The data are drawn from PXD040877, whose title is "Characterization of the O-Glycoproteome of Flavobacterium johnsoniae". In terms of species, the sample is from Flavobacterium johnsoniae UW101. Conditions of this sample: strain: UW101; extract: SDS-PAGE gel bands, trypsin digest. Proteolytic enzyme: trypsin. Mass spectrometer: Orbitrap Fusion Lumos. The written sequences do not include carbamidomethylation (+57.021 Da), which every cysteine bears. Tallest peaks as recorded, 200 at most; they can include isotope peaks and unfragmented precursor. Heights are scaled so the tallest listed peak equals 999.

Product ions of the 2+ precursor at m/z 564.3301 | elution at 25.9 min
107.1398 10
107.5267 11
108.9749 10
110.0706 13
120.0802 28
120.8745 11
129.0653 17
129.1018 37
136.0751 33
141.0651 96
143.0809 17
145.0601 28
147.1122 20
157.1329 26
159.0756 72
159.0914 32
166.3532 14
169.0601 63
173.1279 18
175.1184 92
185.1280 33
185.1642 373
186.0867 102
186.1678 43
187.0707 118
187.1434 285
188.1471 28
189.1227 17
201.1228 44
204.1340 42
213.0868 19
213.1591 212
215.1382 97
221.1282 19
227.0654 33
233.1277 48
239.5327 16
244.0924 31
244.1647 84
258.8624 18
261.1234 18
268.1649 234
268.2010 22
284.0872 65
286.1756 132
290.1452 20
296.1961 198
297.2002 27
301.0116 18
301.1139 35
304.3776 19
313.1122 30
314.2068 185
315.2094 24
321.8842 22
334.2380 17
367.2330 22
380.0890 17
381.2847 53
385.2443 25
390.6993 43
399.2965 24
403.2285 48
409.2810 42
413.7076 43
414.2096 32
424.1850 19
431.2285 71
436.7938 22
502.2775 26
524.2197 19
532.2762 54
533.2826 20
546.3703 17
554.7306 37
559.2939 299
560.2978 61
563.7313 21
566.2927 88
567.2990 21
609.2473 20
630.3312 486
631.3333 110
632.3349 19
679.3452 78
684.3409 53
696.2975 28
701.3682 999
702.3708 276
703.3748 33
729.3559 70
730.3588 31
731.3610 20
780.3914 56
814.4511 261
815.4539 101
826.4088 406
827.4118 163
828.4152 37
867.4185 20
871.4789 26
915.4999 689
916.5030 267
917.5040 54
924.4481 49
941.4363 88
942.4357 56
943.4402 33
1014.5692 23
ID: LVTIAAGNNVR, probability 0.99
Mods: none; Calculated monoisotopic mass: 1126.6459 Da; Error: -0.2 ppm; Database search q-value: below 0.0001; Source protein: Chitinase ChiA (chiA, A5FB63); Location: 208-218; Measured neutral mass: 1126.646 Da
Peak labels: 175.1184 [y1], 502.2775 [y4], 559.2939 [y5], 630.3312 [y6], 701.3682 [y7], 814.4511 [y8], 915.4999 [y9], 1014.5692 [y10], 213.1591 [b2], 314.2068 [b3], 684.3409 [y7-NH3], 296.1961 [b3-H2O], 409.2810 [b4-H2O], 185.1642 [a2], 129.0653 [AG internal], 143.0809 [AA internal], 157.1329 [IA-CO internal], 173.1279 [VT-CO internal], 185.1280 [IA internal], 187.1434 [TI-CO internal], 201.1228 [VT internal], 215.1382 [TI internal], 268.1649 [TIA-H2O internal], 286.1756 [TIA internal], 385.2443 [VTIA internal], 186.1678 [a2 13C], 188.1471 [TI-CO internal 13C], 297.2002 [b3-H2O 13C], 315.2094 [b3 13C], 560.2978 [y5 13C], 631.3333 [y6 13C], 632.3349 [y6 13C2], 702.3708 [y7 13C], 703.3748 [y7 13C2], 815.4539 [y8 13C], 916.5030 [y9 13C], 917.5040 [y9 13C2]
Likely interfering peptide: GQDPYYIDR (2+, m/z 563.76): 186.0867 [b2], 290.1452 [y2], 301.1139 [b3], 403.2285 [y3], 566.2927 [y4], 729.3559 [y5], 826.4088 [y6], 941.4363 [y7]